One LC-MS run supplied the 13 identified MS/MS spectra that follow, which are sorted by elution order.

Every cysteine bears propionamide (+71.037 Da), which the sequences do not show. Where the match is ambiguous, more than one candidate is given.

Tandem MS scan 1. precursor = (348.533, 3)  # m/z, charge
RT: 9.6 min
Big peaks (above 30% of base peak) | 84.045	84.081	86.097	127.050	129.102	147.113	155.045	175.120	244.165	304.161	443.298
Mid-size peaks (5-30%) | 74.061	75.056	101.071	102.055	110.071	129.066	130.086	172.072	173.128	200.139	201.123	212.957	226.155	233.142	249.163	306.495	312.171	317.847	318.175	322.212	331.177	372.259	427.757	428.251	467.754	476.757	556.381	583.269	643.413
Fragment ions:
74.061  y(1)²⁺
84.045  imm. Q-NH3
84.081  imm. K-NH3
86.097  imm. L/I
101.071  imm. Q
129.102  y(1)-H2O
130.086  y(1)-NH3
147.113  y(1)
155.045  b(2)-NH3
172.072  b(2)
173.128  int(SI-CO)
200.139  int(AK)
201.123  int(SI)
226.155  y(2)-H2O
244.165  y(2)
322.212  y(6)²⁺
372.259  y(3)
427.757  y(8)-H2O²⁺
428.251  y(8)-NH3²⁺
443.298  y(4)
556.381  y(5)
643.413  y(6)
Peptide matches:
#1 GNQTSIAKPK	0.99
Monoisotopic mass: 1042.5771 Da; From protein: Transferrin receptor protein 1 (TFRC, A0AAA9U1C1); Taxon: Bos taurus

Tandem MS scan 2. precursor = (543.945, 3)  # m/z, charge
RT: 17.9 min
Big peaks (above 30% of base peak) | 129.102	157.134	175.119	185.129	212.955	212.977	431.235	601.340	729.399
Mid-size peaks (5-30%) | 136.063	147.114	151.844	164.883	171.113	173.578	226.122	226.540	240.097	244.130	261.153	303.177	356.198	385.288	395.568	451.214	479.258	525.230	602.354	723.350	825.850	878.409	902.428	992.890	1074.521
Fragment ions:
157.134  a(2)
171.113  int(GL)
175.119  y(1)
185.129  b(2)
244.130  int(DK)
303.177  y(2)
431.235  y(3)
451.214  b(8)²⁺
601.340  y(5)
723.350  y(12)²⁺
729.399  y(6)
Peptide matches:
#1 LADKESQEQGLQQR	0.90
Monoisotopic mass: 1628.8118 Da; From protein: Huntingtin-interacting protein 1-related protein (HIP1R, A0AAA9TRR7); Taxon: Bos taurus

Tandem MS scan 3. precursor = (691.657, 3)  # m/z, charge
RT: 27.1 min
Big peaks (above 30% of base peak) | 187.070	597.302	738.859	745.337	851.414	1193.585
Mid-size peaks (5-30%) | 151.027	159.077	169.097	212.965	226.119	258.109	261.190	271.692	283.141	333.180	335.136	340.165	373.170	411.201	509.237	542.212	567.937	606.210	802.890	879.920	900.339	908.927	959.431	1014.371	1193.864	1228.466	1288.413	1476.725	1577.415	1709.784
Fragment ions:
159.077  a(2)
169.097  int(AP)
187.070  b(2)
226.119  int(PGA)
258.109  b(3)
283.141  int(AGGP)
509.237  int(PGAPAD)
597.302  y(12)²⁺
738.859  y(15)²⁺
802.890  y(17)²⁺
851.414  y(18)²⁺
879.920  y(19)²⁺
959.431  b(12)-H2O
1193.585  y(12)
1476.725  y(15)
Peptide matches:
#1 DAAGGPGAPADPGRPTGYSGSSK	0.90
Monoisotopic mass: 2071.9559 Da; From protein: Polymeric immunoglobulin receptor (PIGR, P81265); Taxon: Bos taurus

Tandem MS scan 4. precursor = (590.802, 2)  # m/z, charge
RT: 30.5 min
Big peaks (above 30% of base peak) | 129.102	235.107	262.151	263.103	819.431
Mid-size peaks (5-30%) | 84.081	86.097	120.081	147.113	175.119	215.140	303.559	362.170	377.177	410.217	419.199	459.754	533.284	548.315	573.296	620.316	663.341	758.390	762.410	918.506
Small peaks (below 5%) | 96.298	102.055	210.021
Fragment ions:
84.081  imm. K-NH3
120.081  imm. F
175.119  y(1)
235.107  a(2)
263.103  b(2)
362.170  b(3)
410.217  y(8)²⁺
419.199  b(4)
459.754  y(9)²⁺
533.284  y(10)²⁺
548.315  y(5)
663.341  y(6)
762.410  y(7)
819.431  y(8)
918.506  y(9)
Peptide matches:
#1 DFVGVDSTGKR	0.99
Monoisotopic mass: 1179.5884 Da; From protein: Translation initiation factor eIF2B subunit gamma (EIF2B3, A5PJI7); Taxon: Bos taurus

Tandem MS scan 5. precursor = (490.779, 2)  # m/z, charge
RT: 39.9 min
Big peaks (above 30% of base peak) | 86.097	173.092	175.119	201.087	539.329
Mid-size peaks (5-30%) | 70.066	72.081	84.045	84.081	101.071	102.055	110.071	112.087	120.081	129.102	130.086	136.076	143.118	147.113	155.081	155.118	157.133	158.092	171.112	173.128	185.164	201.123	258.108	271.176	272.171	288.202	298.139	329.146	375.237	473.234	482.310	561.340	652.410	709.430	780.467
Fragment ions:
70.066  imm. P
84.045  imm. E-H2O
86.097  imm. L/I
102.055  imm. E
112.087  imm. R-NH3
143.118  int(GL-CO)
155.081  int(GP)
158.092  y(1)-NH3
171.112  int(GL)
173.092  a(2)
175.119  y(1)
201.087  b(2)
258.108  int(EAG)
272.171  y(2)
329.146  b(4)
482.310  y(4)
539.329  y(5)
652.410  y(6)
709.430  y(7)
780.467  y(8)
Peptide matches:
#1 AEAGLGPLPR	0.99
Monoisotopic mass: 979.5451 Da; From protein: Peroxisomal membrane protein 2 (PXMP2, Q2KIY1); Taxon: Bos taurus

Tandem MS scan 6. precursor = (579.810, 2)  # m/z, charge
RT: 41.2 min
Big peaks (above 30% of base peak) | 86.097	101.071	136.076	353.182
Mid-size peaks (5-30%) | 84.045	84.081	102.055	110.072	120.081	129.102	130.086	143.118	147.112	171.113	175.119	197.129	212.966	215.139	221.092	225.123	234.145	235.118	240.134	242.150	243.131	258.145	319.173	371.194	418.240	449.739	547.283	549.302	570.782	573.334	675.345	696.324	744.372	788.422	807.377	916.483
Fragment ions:
84.045  imm. E-H2O
86.097  imm. L/I
101.071  imm. Q
102.055  a(1)
175.119  y(1)
215.139  a(2)
225.123  b(2)-H2O
242.150  int(LQ)
243.131  b(2)
319.173  y(3)
353.182  b(3)-H2O
371.194  b(3)
418.240  y(4)
449.739  y(8)-H2O²⁺
547.283  y(5)
675.345  y(6)
788.422  y(7)
916.483  y(8)
Peptide matches:
#1 ELQLQEVGSR	0.99
Monoisotopic mass: 1157.6041 Da; From protein: DDB1- and CUL4-associated factor 1 (DCAF1, A0A3Q1LW88); Taxon: Bos taurus

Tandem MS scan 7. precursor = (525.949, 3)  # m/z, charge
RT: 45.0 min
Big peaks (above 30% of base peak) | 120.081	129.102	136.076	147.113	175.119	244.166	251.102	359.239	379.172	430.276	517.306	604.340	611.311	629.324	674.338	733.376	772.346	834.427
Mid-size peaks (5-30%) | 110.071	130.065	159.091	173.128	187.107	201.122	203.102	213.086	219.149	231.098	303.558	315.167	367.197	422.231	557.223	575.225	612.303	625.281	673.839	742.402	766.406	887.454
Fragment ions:
173.128  int(SI-CO)
175.119  y(1)
201.122  int(SI)
203.102  int(TE-CO)
213.086  int(TE-H2O)
231.098  int(TE)
315.167  b(3)
359.239  y(3)
367.197  y(7)²⁺
422.231  b(8)²⁺
430.276  y(4)
517.306  y(5)
604.340  y(6)
611.311  b(6)-H2O
612.303  b(6)-NH3
629.324  b(6)
733.376  y(7)
742.402  b(7)
834.427  y(8)
Peptide matches:
#1 KADLNSITESSAALR	0.99
Monoisotopic mass: 1574.8264 Da; From protein: Utrophin (UTRN, A0AAA9TJR2); Taxon: Bos taurus

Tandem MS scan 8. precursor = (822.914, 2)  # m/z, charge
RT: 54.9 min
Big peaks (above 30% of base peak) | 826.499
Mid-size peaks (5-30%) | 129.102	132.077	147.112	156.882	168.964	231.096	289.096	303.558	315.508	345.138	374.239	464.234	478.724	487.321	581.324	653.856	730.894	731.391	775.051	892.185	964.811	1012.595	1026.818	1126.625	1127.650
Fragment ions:
129.102  y(1)-H2O
147.112  y(1)
231.096  b(2)
289.096  int(NC)
345.138  b(3)
374.239  y(3)
487.321  y(4)
581.324  int(PELIQ)
826.499  y(7)
1012.595  y(9)
Peptide matches:
#1 TENCNSVPELIQVK	0.99
Monoisotopic mass: 1643.8189 Da; From protein: Neutral amino acid transporter B(0) (SLC1A5, Q95JC7); Taxon: Bos taurus

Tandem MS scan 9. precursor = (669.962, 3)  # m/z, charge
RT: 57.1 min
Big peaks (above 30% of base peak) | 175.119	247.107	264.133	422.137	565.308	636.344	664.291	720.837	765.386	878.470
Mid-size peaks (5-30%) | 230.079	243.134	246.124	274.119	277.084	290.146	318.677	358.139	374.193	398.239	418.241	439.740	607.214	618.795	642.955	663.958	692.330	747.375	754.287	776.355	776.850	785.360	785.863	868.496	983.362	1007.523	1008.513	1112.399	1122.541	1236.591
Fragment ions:
175.119  y(1)
230.079  int(ND)
243.134  int(EL)
264.133  a(2)
274.119  b(2)-H2O
277.084  int(M(+15.99)E)
290.146  y(2)
318.677  y(5)²⁺
374.193  y(6)-H2O²⁺
418.241  y(3)
422.137  b(3)-NH3
439.740  y(7)²⁺
565.308  y(4)
607.214  b(5)-H2O
618.795  y(10)²⁺
636.344  y(5)
663.958  precursor-H2O³⁺
664.291  precursor-NH3³⁺
692.330  y(11)²⁺
720.837  y(12)²⁺
747.375  y(6)-H2O
754.287  b(6)-H2O
765.386  y(6)
776.355  y(13)-H2O²⁺
776.850  y(13)-NH3²⁺
785.360  y(13)²⁺
785.863  y(13)²⁺ isotope
878.470  y(7)
983.362  b(8)-H2O
1007.523  y(8)
1112.399  b(9)-H2O
1122.541  y(9)
1236.591  y(10)
Peptide matches:
#1 QYM(+15.99)EGFNDELEAFKDR	0.99
Monoisotopic mass: 2006.8680 Da; From protein: Hsp90 co-chaperone Cdc37 (CDC37, Q5EAC6); Taxon: Bos taurus

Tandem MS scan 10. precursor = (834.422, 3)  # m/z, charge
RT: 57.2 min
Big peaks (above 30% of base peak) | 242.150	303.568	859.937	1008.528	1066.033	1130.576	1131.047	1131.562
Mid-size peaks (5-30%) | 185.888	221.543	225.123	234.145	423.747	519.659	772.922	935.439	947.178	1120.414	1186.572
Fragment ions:
225.123  b(2)-NH3
234.145  y(2)
242.150  b(2)
423.747  y(8)²⁺
772.922  y(15)²⁺
859.937  y(16)²⁺
1008.528  y(19)²⁺
1066.033  y(20)²⁺
1130.576  y(21)²⁺
Peptide matches:
#1 IQEDPSLCGDRPSVSAVTVELSK	0.90
Monoisotopic mass: 2500.2479 Da; From protein: COMM domain containing 9 (COMMD9, A0AAA9SY74); Taxon: Bos taurus

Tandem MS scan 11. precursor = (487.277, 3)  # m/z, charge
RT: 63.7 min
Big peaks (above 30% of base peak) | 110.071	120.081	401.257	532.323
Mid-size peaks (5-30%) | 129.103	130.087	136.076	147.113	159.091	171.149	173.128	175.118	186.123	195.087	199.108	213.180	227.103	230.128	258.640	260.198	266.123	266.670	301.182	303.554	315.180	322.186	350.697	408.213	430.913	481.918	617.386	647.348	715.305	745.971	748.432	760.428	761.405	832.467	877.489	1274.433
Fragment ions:
110.071  imm. H
120.081  imm. F
175.118  y(1)
266.123  int(GHA)
315.180  b(6)²⁺
322.186  y(2)
350.697  b(7)²⁺
532.323  y(4)
647.348  y(5)
760.428  y(6)
Peptide matches:
#1 IGHALHALDPIFR	0.99
Monoisotopic mass: 1458.8096 Da; From protein: Phytanoyl-CoA dioxygenase domain-containing protein 1 (PHYHD1, Q0IIB1); Taxon: Bos taurus

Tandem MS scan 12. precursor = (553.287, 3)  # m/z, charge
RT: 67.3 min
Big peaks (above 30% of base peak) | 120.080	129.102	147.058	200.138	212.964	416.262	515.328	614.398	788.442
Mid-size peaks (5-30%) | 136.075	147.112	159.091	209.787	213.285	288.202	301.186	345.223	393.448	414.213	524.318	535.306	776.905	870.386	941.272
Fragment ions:
159.091  imm. W
200.138  a(2)
288.202  y(2)
345.223  y(3)
414.213  b(3)
416.262  y(4)
515.328  y(5)
614.398  y(6)
788.442  y(7)
Peptide matches:
#1 NLWQEQACVVAGLR	0.99
Monoisotopic mass: 1656.8406 Da; From protein: Prostamide/prostaglandin F synthase (PRXL2B, Q58CY6); Taxon: Bos taurus

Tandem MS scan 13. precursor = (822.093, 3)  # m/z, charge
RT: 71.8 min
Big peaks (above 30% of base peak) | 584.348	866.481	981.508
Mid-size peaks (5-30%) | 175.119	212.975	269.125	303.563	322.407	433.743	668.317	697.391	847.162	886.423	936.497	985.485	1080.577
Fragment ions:
175.119  y(1)
433.743  y(8)²⁺
584.348  y(5)
668.317  b(6)-H2O
866.481  y(8)
886.423  b(8)
981.508  y(9)
985.485  b(9)
1080.577  y(10)
Peptide matches:
#1 VTEQEVEAVGQTLVDPGQPLQAR	0.90
Monoisotopic mass: 2463.2605 Da; From protein: Deoxyhypusine hydroxylase (DOHH, Q0VC53); Taxon: Bos taurus

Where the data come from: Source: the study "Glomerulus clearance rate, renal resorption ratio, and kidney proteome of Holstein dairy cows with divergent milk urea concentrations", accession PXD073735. The specimen is from Bos taurus. The sample: strain: German Holstein; material: kidney cortex and medulla; medium: total mixed ration, 15% crude protein. Proteins were digested with trypsin. Measured on Q Exactive HF.